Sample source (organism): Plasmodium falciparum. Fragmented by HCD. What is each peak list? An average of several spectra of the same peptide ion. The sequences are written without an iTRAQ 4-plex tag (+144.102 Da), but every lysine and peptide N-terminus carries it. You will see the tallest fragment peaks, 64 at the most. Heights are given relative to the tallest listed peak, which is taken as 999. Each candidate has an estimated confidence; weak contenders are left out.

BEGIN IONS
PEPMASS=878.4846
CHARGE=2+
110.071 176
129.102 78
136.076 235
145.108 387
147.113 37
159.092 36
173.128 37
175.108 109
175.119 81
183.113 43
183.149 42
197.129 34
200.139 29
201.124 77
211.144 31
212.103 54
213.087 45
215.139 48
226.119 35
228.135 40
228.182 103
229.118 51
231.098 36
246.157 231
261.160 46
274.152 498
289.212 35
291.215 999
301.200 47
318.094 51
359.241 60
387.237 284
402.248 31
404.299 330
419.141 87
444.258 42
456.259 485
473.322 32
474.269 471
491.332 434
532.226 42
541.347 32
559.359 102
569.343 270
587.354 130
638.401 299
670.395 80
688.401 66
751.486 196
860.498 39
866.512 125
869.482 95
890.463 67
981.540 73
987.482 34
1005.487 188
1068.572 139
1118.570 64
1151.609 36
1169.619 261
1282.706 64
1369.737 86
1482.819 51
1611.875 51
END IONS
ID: ELSITSDDIFSLK (99%)
Chemical formula: C73[13C]6H130N16[15N]2O26
Monoisotopic mass: 1754.9546 Da
Share of listed intensity explained: 83%
Bonds covered: 12 of 12
Protein: Thioredoxin reductase (TRXR, P61076)
Position in protein: 283-295
Protein's organism: Plasmodium falciparum
Order not shown by the fragments: none
Assigned peaks:
291.215	y1+
404.299	y2+
491.332	y3+
638.401	y4+
751.486	y5+
866.512	y6+
981.540	y7+
1068.572	y8+
1169.619	y9+
1282.706	y10+
1369.737	y11+
1482.819	y12+
274.152	b1+
387.237	b2+
474.269	b3+
587.354	b4+
688.401	b5+
890.463	b7+
1005.487	b8+
1118.570	b9+
473.322	y3-H2O+
1151.609	y9-H2O+
456.259	b3-H2O+
569.343	b4-H2O+
670.395	b5-H2O+
987.482	b8-H2O+
246.157	a1+
359.241	a2+
559.359	a4+
869.482	precursor-H2O++
173.128	LS-CO internal
183.113	LS-H2O internal
197.129	IT-H2O internal
201.124	LS internal
215.139	IT internal
229.118	DI internal
261.160	IF internal
318.094	SDD internal
419.141	TSDD internal
145.108	tag ion